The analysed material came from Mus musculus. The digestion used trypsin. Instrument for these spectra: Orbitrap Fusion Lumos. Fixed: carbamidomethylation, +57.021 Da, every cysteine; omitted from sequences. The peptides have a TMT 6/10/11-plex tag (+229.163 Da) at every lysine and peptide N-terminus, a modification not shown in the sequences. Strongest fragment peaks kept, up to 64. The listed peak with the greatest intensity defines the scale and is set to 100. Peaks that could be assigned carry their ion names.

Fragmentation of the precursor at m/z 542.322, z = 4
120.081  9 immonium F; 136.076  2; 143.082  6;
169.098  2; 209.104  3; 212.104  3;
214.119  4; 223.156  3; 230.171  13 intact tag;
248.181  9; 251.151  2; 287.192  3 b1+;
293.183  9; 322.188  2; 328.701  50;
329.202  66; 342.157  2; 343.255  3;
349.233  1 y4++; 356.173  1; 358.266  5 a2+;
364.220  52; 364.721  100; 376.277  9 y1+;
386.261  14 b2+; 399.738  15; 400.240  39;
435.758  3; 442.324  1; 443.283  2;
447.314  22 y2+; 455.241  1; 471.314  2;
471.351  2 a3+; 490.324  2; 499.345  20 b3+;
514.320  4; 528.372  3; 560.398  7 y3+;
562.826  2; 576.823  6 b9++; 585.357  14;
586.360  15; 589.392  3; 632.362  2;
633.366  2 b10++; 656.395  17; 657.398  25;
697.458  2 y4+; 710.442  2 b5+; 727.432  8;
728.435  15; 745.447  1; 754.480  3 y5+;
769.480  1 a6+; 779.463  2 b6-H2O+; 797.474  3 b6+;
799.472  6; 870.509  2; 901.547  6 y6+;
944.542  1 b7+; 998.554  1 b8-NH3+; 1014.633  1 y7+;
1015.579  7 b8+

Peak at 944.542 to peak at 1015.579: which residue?
Subtraction gives 71.037, which matches the residue mass of alanine (A) (71.037).

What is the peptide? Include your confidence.
GVIPNSFAHIFGHIAK
Estimated confidence: confident, 99%

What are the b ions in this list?
b1, b2, b3, b5, b6, b7, b8, b9 and b10.